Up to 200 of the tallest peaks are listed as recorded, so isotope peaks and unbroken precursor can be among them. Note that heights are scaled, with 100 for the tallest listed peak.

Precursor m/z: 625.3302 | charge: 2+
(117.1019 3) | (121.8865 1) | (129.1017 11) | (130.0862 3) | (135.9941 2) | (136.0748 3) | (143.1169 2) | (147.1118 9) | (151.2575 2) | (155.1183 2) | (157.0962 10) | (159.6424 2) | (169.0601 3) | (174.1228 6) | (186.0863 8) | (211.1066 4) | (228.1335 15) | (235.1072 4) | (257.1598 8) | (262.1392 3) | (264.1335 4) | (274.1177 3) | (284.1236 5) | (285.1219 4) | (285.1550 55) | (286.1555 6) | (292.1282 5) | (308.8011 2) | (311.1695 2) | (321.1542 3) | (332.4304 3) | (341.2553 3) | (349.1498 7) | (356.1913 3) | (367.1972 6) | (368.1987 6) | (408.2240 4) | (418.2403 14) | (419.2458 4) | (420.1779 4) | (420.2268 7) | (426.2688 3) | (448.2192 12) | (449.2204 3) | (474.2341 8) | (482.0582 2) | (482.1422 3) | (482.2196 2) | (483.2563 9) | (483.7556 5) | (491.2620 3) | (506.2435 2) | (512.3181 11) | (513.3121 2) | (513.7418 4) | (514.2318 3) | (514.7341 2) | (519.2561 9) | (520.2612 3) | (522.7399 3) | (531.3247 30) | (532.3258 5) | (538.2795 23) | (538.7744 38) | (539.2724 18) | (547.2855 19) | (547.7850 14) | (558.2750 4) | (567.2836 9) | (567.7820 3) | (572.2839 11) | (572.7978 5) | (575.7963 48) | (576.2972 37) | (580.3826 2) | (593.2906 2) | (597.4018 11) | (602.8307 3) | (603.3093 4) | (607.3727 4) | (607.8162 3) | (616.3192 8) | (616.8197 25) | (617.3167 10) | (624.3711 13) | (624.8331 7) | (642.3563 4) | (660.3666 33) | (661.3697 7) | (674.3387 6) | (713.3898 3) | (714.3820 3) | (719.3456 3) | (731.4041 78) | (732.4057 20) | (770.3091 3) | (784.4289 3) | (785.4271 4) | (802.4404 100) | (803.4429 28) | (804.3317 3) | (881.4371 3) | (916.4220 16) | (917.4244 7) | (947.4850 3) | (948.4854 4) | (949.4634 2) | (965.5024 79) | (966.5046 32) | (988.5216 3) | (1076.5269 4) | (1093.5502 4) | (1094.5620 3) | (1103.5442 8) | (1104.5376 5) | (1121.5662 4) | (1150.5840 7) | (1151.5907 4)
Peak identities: a2 129.1017 | y1-NH3 130.0862 | immonium Y 136.0748 | y1 147.1118 | b2 157.0962 | internal GQ 186.0863 | internal YA 235.1072 | a3 257.1598 | y2 262.1392 | internal QY-CO 264.1335 | b3 285.1550 | b3 isotope 286.1555 | internal QY 292.1282 | internal GQY 349.1498 | y3 418.2403 | y3 isotope 419.2458 | a4 420.2268 | b4 448.2192 | b4 isotope 449.2204 | y8²⁺ 483.2563 | y8²⁺ isotope 483.7556 | a5 491.2620 | y4-H2O 513.3121 | b5 519.2561 | b5 isotope 520.2612 | y4 531.3247 | y4 isotope 532.3258 | y9-H2O²⁺ 538.2795 | y9-NH3²⁺ 538.7744 | y9-NH3²⁺ isotope 539.2724 | y9²⁺ 547.2855 | y9²⁺ isotope 547.7850 | y10-NH3²⁺ 567.2836 | y10-NH3²⁺ isotope 567.7820 | b6-H2O 572.2839 | y10²⁺ 575.7963 | y10²⁺ isotope 576.2972 | prec-H2O²⁺ 616.3192 | prec-NH3²⁺ 616.8197 | prec-NH3²⁺ isotope 617.3167 | y5-H2O 642.3563 | y5 660.3666 | y5 isotope 661.3697 | y6-H2O 713.3898 | y6-NH3 714.3820 | y6 731.4041 | y6 isotope 732.4057 | y7-H2O 784.4289 | y7 802.4404 | y7 isotope 803.4429 | y8-H2O 947.4850 | y8-NH3 948.4854 | y8 965.5024 | y8 isotope 966.5046 | b9 988.5216 | y9-NH3 1076.5269 | b10 1103.5442 | y10 1150.5840 | y10 isotope 1151.5907
What it could be:
  VGQYAAEIRDK | 99%
Mods: none
Molecular formula: C54H88N16O18
Theoretical neutral mass: 1248.6463 Da
Precursor error: -0.3 ppm
Bonds covered: 10 of 10
Observed mass: 1248.646 Da

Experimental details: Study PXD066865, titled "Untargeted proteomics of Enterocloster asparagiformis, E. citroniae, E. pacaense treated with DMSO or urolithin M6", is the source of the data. Recorded for this sample: material: cell lysate; treatment: vehicle (DMSO); time: 4 h. For digestion, trypsin was used. Instrument for these spectra: Orbitrap Fusion.